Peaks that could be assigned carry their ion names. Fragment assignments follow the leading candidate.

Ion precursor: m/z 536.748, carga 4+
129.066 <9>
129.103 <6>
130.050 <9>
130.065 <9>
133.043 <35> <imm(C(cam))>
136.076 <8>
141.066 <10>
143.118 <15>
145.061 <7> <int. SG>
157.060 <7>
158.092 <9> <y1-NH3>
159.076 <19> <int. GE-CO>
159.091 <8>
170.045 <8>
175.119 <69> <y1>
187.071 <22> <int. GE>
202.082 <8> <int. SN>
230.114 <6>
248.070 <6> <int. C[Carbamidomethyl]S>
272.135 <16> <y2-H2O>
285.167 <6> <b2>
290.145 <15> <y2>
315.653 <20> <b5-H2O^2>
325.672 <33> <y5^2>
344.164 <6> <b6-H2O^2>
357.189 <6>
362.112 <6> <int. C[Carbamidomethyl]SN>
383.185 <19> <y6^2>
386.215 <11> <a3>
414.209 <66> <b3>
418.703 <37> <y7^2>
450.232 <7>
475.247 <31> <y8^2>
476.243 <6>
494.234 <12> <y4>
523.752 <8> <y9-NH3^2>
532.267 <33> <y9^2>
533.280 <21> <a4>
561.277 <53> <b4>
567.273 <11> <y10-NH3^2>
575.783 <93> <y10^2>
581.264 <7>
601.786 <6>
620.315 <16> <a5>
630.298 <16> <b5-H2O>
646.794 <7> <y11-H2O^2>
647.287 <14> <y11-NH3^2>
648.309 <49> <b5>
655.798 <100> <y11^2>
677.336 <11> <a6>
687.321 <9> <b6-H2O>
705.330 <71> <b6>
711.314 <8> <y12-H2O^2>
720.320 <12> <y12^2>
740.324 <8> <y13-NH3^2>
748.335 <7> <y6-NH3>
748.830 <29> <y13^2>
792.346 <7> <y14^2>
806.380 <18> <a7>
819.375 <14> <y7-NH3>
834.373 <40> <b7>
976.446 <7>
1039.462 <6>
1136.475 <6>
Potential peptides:
1. [Carbamidomethyl]-RAEFSGEC[Carbamidomethyl]SNLADRGFDR (0.75)
Measured neutral mass: 2142.963 Da

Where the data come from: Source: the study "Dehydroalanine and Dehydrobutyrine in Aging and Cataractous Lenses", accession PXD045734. The sample was obtained from Homo sapiens. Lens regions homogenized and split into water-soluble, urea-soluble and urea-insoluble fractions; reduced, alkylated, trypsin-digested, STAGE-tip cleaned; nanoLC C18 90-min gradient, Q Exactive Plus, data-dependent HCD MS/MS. Experimental condition: material: lens fiber cells; extract: urea-insoluble fraction; lens region: inner nucleus. Proteolysis: trypsin. MS/MS fragmentation: HCD.